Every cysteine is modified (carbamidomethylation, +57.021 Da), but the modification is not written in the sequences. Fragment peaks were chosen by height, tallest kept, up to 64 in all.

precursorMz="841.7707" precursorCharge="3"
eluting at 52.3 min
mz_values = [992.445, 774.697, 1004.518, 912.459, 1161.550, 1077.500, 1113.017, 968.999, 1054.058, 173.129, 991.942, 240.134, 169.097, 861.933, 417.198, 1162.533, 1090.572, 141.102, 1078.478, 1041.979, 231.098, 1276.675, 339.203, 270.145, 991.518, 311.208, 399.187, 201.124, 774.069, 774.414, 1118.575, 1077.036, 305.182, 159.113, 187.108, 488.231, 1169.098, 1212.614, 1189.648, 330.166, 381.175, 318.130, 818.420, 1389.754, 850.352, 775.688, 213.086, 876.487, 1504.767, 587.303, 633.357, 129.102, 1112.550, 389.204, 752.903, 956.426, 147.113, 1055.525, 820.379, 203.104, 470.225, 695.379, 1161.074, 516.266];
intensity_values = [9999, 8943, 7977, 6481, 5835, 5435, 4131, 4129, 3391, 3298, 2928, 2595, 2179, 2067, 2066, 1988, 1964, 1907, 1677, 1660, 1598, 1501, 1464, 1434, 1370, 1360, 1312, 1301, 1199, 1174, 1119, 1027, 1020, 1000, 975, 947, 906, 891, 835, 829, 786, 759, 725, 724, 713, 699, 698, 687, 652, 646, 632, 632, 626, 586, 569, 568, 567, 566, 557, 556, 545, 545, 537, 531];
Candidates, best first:
  VSTEVAITSMDLSVVDKDQSIGTK, probability 0.99
Formula: C106H183N27O41S
Calculated monoisotopic mass: 2522.2785 Da
Intensity explained: 46%
Cleavages seen: 19 of 23
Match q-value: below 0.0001
Measured neutral mass: 2522.290 Da
Residues the ladder does not order: K17-D18, Q19-I21, G22-T23
Peak annotations:
* 129.102 = y1-H2O+
* 147.113 = y1+
* 159.113 = a2+
* 169.097 = b2-H2O+
* 187.108 = b2+
* 201.124 = y4-NH3++
* 203.104 = int. TE-CO
* 213.086 = int. TE-H2O
* 231.098 = int. TE
* 270.145 = b3-H2O+
* 305.182 = y3+
* 318.130 = int. STE
* 330.166 = int. TEV
* 389.204 = a4+
* 399.187 = b4-H2O+
* 417.198 = b4+
* 516.266 = b5+
* 587.303 = b6+
* 633.357 = y6+
* 695.379 = y13++
* 752.903 = y14++
* 818.420 = y15++
* 861.933 = y16++
* 876.487 = y8+
* 912.459 = y17++
* 968.999 = y18++
* 991.518 = y9+
* 1004.518 = y19++
* 1054.058 = y20++
* 1090.572 = y10+
* 1118.575 = y21++
* 1169.098 = y22++
* 1189.648 = y11+
* 1212.614 = y23++
* 1276.675 = y12+
* 1389.754 = y13+

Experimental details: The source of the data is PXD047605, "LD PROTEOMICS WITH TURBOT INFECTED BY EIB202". Taxon: Scophthalmus maximus. Sample conditions: material: liver lipid droplets; time: 48 hours post-injection; treatment: PBS injection (control). The proteins had been digested by trypsin. Data were collected with HCD fragmentation on Q Exactive HF.